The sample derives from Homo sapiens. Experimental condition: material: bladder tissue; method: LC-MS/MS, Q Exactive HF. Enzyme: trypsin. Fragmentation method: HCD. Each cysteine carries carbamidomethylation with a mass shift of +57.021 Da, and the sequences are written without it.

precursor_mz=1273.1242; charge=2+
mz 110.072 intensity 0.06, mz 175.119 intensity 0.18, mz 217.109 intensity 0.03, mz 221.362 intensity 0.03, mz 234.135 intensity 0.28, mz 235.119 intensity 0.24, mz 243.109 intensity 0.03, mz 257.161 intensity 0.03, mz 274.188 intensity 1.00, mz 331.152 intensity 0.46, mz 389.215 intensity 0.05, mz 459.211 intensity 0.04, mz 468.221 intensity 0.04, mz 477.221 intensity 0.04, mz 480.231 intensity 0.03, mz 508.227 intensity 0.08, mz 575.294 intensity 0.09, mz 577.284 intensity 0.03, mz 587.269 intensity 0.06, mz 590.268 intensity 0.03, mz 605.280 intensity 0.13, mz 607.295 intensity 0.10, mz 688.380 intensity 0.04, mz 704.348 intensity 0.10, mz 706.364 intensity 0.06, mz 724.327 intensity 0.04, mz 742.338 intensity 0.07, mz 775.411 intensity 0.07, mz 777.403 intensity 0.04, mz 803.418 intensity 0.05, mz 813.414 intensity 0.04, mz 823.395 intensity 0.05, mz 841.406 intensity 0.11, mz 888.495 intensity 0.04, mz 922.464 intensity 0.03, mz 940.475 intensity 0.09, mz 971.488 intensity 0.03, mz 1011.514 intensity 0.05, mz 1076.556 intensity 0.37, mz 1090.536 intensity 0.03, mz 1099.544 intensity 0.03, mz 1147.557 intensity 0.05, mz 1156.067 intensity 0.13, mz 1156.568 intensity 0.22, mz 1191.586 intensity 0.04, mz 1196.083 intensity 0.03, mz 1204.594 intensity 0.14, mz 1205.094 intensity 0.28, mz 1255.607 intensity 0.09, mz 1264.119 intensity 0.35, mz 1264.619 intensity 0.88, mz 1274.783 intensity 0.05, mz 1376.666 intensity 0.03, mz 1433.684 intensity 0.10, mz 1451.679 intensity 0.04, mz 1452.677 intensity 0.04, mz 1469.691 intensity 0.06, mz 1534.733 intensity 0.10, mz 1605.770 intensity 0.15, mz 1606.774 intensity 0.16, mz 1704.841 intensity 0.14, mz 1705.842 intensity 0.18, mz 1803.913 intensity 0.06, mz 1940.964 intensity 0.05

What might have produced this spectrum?
HPNQQHVVATGGQDGMLSIWDVR (confidence 99%)

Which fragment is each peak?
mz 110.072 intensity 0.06 [immonium H], mz 175.119 intensity 0.18 [y1+], mz 217.109 intensity 0.03 [b2-H2O+], mz 221.362 intensity 0.03 [none], mz 234.135 intensity 0.28 [none], mz 235.119 intensity 0.24 [b2+], mz 243.109 intensity 0.03 [internal NQ], mz 257.161 intensity 0.03 [y2-NH3+], mz 274.188 intensity 1.00 [y2+], mz 331.152 intensity 0.46 [b3-H2O+], mz 389.215 intensity 0.05 [y3+], mz 459.211 intensity 0.04 [b4-H2O+], mz 468.221 intensity 0.04 [internal PNQQ], mz 477.221 intensity 0.04 [b4+], mz 480.231 intensity 0.03 [none], mz 508.227 intensity 0.08 [internal NQQH], mz 575.294 intensity 0.09 [y4+], mz 577.284 intensity 0.03 [a5+], mz 587.269 intensity 0.06 [b5-H2O+], mz 590.268 intensity 0.03 [none], mz 605.280 intensity 0.13 [b5+], mz 607.295 intensity 0.10 [none], mz 688.380 intensity 0.04 [y5+], mz 704.348 intensity 0.10 [internal PNQQHV], mz 706.364 intensity 0.06 [none], mz 724.327 intensity 0.04 [b6-H2O+], mz 742.338 intensity 0.07 [b6+], mz 775.411 intensity 0.07 [y6+], mz 777.403 intensity 0.04 [none], mz 803.418 intensity 0.05 [none], mz 813.414 intensity 0.04 [a7+], mz 823.395 intensity 0.05 [b7-H2O+], mz 841.406 intensity 0.11 [b7+], mz 888.495 intensity 0.04 [y7+], mz 922.464 intensity 0.03 [b8-H2O+], mz 940.475 intensity 0.09 [b8+], mz 971.488 intensity 0.03 [none], mz 1011.514 intensity 0.05 [b9+], mz 1076.556 intensity 0.37 [y9+], mz 1090.536 intensity 0.03 [y20-NH3++], mz 1099.544 intensity 0.03 [none], mz 1147.557 intensity 0.05 [y21-NH3++], mz 1156.067 intensity 0.13 [y21++], mz 1156.568 intensity 0.22 [y21++ isotope], mz 1191.586 intensity 0.04 [y10+], mz 1196.083 intensity 0.03 [y22-NH3++], mz 1204.594 intensity 0.14 [y22++], mz 1205.094 intensity 0.28 [y22++ isotope], mz 1255.607 intensity 0.09 [none], mz 1264.119 intensity 0.35 [p-H2O++], mz 1264.619 intensity 0.88 [p-NH3++], mz 1274.783 intensity 0.05 [none], mz 1376.666 intensity 0.03 [y12+], mz 1433.684 intensity 0.10 [y13+], mz 1451.679 intensity 0.04 [b14-H2O+], mz 1452.677 intensity 0.04 [b14-H2O+ isotope], mz 1469.691 intensity 0.06 [b14+], mz 1534.733 intensity 0.10 [y14+], mz 1605.770 intensity 0.15 [y15+], mz 1606.774 intensity 0.16 [y15+ isotope], mz 1704.841 intensity 0.14 [y16+], mz 1705.842 intensity 0.18 [y16+ isotope], mz 1803.913 intensity 0.06 [y17+], mz 1940.964 intensity 0.05 [y18+]

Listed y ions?
y1, y2, y3, y4, y5, y6, y7, y9, y10, y12, y13, y14, y15, y16, y17, y18, y21 and y22.

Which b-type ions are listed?
b2, b4, b5, b6, b7, b8, b9 and b14.

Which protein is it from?
Nucleoporin Nup43 (NUP43, Q8NFH3), residues 226 to 248.

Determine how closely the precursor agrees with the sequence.
Calculated m/z 1273.1219 implies an error of +1.8 ppm.